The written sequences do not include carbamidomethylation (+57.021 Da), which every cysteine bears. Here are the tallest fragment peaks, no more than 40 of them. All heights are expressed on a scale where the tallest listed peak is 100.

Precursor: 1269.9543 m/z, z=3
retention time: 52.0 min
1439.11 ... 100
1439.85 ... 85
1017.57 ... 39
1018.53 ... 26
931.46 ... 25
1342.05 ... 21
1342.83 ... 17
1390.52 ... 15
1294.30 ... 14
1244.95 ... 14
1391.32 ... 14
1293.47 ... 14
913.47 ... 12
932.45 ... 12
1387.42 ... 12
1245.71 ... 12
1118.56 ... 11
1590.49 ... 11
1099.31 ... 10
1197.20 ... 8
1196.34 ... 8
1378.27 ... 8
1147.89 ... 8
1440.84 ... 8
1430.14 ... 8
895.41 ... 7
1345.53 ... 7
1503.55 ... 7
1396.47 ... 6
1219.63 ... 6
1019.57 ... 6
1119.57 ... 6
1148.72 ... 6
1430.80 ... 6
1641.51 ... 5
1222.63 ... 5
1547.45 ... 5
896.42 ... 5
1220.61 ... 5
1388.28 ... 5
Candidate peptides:
1) ALDEVTSSQPPPPPPPPPPTQEAQETTPSLDEELSK picked at isotope +1 (prob. 60%)
2) ALDEVTSSQPPPPPPPPPPTQ(deam)EAQETTPSLDEELSK (prob. 15%)
3) ALDEVTSSQPPPPPPPPPPTQEAQ(deam)ETTPSLDEELSK (prob. 10%)
4) something else (prob. 15%)
Source protein: Drebrin (Dbn1, Q9QXS6)
Precursor neutral mass: 3806.841 Da (M+1 peak)
Identified fragments for the leading candidate:
y9	1017.57
y10	1118.56
y11	1219.63
y20++	1099.31
y21++	1147.89
y22++	1196.34
y23++	1244.95
y24++	1293.47
y25++	1342.05
y26++	1390.52
y27++	1439.11
b9	931.46
b12	1222.63
b9-H2O	913.47
b9 isotope	932.45
y9 isotope	1018.53
y10 isotope	1119.57
y11 isotope	1220.61

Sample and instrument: The sample comes from Mus musculus. Conditions of this sample: strain: C57BL/6; material: brain cortex. For digestion, trypsin was used. Setup: Orbitrap Fusion Lumos, CID. Fragment masses are of low resolution, good to about 0.5 m/z.